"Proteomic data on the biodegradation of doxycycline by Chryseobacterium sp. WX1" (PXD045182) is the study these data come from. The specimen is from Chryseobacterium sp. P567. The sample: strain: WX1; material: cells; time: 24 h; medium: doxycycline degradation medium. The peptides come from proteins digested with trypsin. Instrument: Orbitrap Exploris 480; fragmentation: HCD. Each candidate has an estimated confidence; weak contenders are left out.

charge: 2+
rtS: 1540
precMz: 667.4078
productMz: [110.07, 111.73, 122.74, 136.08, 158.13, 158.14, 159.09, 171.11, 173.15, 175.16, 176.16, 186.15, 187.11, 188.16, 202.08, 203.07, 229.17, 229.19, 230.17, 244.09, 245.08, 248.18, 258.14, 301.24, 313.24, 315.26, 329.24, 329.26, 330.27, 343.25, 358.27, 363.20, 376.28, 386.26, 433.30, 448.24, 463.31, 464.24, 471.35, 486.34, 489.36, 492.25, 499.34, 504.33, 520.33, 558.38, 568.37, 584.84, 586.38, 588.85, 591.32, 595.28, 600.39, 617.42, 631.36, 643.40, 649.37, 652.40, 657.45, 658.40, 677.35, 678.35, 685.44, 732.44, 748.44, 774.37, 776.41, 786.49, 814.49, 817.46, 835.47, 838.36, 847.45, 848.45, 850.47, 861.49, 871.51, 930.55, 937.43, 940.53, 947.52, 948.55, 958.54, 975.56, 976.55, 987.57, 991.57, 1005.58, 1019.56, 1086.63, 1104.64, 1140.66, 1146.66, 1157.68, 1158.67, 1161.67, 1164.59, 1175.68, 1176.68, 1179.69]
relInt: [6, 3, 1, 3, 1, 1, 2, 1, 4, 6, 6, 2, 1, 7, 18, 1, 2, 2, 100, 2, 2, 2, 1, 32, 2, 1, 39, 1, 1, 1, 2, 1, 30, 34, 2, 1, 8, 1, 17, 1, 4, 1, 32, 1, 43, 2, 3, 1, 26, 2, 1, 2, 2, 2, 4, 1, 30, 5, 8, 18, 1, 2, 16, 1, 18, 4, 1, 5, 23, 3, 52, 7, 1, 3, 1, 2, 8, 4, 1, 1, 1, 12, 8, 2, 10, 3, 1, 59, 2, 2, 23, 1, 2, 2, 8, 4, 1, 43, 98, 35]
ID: [TMT6plex]-VGISVEGSK[TMT6plex] [near certain, 99%]
PTMs: a TMT 6/10/11-plex tag on the N-terminus and a TMT 6/10/11-plex tag on K9; Elemental formula: C53[13C]8H106N12[15N]2O18; Monoisotopic mass: 1332.8019 Da; Observed mass: 1332.801 Da; Order not shown by the fragments: none
Assignments: 376.28 (y1); 463.31 (y2); 520.33 (y3); 649.37 (y4); 748.44 (y5); 835.47 (y6); 948.55 (y7); 1005.58 (y8); 329.24 (b1); 386.26 (b2); 499.34 (b3); 586.38 (b4); 685.44 (b5); 814.49 (b6); 871.51 (b7); 958.54 (b8); 631.36 (y4-H2O); 817.46 (y6-H2O); 930.55 (y7-H2O); 987.57 (y8-H2O); 568.37 (b4-H2O); 940.53 (b8-H2O); 301.24 (a1); 358.27 (a2); 471.35 (a3); 558.38 (a4); 657.45 (a5); 786.49 (a6); 658.40 (precursor-H2O^2); 171.11 (internal-GI); 187.11 (internal-SV); 258.14 (internal-GIS); 230.17 (intact tag)